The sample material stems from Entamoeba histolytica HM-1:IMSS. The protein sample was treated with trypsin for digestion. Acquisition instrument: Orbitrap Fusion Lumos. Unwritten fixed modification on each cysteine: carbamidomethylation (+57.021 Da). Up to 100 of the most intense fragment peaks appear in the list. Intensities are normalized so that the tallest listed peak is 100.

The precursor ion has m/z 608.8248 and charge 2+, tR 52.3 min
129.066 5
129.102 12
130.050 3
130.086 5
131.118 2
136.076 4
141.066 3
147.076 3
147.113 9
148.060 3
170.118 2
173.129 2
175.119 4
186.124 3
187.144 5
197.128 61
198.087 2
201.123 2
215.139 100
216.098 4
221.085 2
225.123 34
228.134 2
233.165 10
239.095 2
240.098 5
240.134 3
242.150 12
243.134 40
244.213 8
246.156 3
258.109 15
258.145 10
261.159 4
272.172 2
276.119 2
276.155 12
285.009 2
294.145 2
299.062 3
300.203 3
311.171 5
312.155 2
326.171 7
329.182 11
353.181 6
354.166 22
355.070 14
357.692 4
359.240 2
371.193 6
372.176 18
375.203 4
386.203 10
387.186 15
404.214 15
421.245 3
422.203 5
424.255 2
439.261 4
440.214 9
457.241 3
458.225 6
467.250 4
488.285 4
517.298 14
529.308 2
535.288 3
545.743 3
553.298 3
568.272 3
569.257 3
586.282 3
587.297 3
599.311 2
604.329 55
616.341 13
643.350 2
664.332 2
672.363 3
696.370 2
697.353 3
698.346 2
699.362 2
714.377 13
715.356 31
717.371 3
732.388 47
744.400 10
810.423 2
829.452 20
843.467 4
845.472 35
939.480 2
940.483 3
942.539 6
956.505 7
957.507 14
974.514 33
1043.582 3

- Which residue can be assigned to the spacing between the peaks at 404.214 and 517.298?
  Delta = 113.084; match: leucine or isoleucine (L/I) (residue mass 113.084).

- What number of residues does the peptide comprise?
  Peptide length = 10 residues.

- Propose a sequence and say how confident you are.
  ELEIQSLQEK
Reliability: 0.99

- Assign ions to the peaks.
  y1 (147.113), y2 (276.155), y3 (404.214), y4 (517.298), y5 (604.329), y6 (732.388), y7 (845.472), y8 (974.514), b2 (243.134), b3 (372.176), y1-H2O (129.102), y1-NH3 (130.086), y2-H2O (258.145), y3-H2O (386.203), y3-NH3 (387.186), y5-NH3 (587.297), y6-H2O (714.377), y6-NH3 (715.356), y6-H2O²⁺ (357.692), y8-H2O (956.505), b2-H2O (225.123), b3-H2O (354.166), b4-H2O (467.250), a2 (215.139), int. SL-CO (173.129), int. QS-H2O (198.087), int. SL (201.123), int. QS (216.098), int. QE-H2O (240.098), int. IQ (242.150), int. QE (258.109), int. IQS-H2O (311.171), int. IQS (329.182), int. EIQ-H2O (353.181), int. EIQ (371.193), int. QSLQ (457.241), int. EIQS (458.225)
Apparently also in the isolation window: FINVTNGVTPR/2 at m/z 609.34, with y1 (175.119), b2 (261.159), y2 (272.172), b3 (375.203), y5 (529.308), y6 (643.350), y7 (744.400), y8 (843.467), y9 (957.507)